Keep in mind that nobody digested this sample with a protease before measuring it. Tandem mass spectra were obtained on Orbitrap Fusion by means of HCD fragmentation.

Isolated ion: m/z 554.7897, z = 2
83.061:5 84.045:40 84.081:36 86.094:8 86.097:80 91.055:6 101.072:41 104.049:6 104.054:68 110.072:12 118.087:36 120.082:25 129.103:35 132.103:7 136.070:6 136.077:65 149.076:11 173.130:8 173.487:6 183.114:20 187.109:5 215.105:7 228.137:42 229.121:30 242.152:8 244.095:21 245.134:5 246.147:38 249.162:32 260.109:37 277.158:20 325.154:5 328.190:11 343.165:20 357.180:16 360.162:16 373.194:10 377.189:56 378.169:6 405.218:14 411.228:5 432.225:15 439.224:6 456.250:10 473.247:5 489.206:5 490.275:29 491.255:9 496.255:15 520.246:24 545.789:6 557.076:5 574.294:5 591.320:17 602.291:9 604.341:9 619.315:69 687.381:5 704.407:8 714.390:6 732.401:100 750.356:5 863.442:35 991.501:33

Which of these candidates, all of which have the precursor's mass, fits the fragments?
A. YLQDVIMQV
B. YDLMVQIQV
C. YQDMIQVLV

Best fit: A
b and y ions matched to peaks: 11 for A, 5 for B and 2 for C.

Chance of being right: 99%
Peak assignments: y1+ +V = 118.09 | y2+ +Q = 246.15 | y3+ +M = 377.19 | y4+ +I = 490.28 | b2+ +YL = 277.16 | b3+ +Q = 405.22 | b4+ +D = 520.25 | b5+ +V = 619.32 | b6+ +I = 732.40 | b7+ +M = 863.44 | b8+ +Q = 991.50 | y2-H2O+ = 228.14 | y2-NH3+ = 229.12 | y3-NH3+ = 360.16 | y4-NH3+ = 473.25 | b5-NH3+ = 602.29 | b6-H2O+ = 714.39 | a2+ = 249.16 | a5+ = 591.32 | a6+ = 704.41 | prec-H2O++ = 545.79 | internal DV-CO = 187.11 | internal DV = 215.11 | internal LQ = 242.15 | internal QD = 244.10 | internal IM = 245.13 | internal MQ = 260.11 | internal DVI = 328.19 | internal QDV = 343.17 | internal LQD = 357.18 | internal IMQ = 373.19 | internal LQDV = 456.25 | Imm-Q-NH3 = 84.05 | Imm-L/I = 86.10 | Imm-Q = 101.07 | Imm-M = 104.05 | Imm-Y = 136.08